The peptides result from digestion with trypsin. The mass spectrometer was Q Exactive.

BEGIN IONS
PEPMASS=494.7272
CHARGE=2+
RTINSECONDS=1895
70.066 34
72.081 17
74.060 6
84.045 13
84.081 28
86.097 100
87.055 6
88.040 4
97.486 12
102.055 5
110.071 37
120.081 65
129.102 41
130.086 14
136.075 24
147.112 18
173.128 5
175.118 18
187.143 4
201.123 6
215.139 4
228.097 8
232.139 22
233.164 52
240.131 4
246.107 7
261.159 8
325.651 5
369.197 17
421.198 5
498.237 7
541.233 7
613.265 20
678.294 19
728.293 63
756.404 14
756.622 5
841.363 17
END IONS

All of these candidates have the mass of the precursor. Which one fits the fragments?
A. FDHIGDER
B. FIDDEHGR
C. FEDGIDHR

Candidate B: FIDDEHGR. How many b and y ions does each candidate match? 2 for A, 8 for B and 2 for C.

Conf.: almost certain, 99%
Labelled peaks: 175.118 = y1; 232.139 = y2; 369.197 = y3; 498.237 = y4; 613.265 = y5; 728.293 = y6; 421.198 = y7 2+; 261.159 = b2; 233.164 = a2; 84.045 = Imm-E-H2O; 86.097 = Imm-L/I; 88.040 = Imm-D; 102.055 = Imm-E; 110.071 = Imm-H; 120.081 = Imm-F